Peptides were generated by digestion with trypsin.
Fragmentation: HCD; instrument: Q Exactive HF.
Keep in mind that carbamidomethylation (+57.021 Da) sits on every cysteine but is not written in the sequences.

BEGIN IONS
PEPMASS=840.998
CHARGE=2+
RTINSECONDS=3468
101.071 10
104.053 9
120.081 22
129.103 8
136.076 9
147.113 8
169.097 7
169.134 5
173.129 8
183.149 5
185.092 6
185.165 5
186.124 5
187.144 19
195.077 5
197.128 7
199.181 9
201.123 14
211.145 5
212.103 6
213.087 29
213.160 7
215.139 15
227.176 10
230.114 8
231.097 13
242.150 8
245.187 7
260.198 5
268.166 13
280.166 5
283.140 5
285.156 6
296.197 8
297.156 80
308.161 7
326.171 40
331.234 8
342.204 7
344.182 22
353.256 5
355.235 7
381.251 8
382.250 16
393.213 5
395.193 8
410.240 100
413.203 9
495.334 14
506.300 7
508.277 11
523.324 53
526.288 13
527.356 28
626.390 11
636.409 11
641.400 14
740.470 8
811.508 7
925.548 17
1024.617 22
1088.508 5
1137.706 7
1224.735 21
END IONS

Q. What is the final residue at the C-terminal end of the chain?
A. It is lysine (K).

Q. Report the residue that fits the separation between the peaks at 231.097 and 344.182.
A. Gap of 113.085 observed, consistent with residue mass 113.084 for leucine or isoleucine (L/I).

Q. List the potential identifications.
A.
#1 ETLISIVNAVNPVAIK - high, 99%

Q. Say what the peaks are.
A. y1-H2O (129.103), y1 (147.113), b2-H2O (213.087), b2 (231.097), y2 (260.198), internal PVA (268.166), internal VNA (285.156), b3-H2O (326.171), y3 (331.234), b3 (344.182), internal PVAI (381.251), internal VNPV (410.240), b5-H2O (526.288), y5 (527.356), y6 (641.400), y7 (740.470), y8 (811.508), y9 (925.548), y10 (1024.617), y11 (1137.706), y12 (1224.735)